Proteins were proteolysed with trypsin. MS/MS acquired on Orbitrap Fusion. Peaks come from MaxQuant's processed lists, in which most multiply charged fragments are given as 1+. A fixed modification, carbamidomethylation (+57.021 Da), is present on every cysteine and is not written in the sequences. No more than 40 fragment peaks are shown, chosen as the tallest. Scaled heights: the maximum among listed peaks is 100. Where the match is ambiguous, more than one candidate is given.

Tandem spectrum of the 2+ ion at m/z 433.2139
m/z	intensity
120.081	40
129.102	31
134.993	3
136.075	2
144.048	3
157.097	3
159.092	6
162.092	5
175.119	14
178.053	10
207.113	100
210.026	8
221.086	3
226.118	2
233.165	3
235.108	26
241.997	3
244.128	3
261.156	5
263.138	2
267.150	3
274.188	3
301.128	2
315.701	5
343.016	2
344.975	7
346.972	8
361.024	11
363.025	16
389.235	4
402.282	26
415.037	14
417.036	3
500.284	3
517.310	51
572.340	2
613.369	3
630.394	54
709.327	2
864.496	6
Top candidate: GVDFWNK (uncertain, 60%)
Neutral mass: 864.413 Da
Fragment annotation: 261.156 [y2], 709.327 [y5], 157.097 [b2], 129.102 [a2], 244.128 [a3], 120.081 [F immonium], 159.092 [W immonium]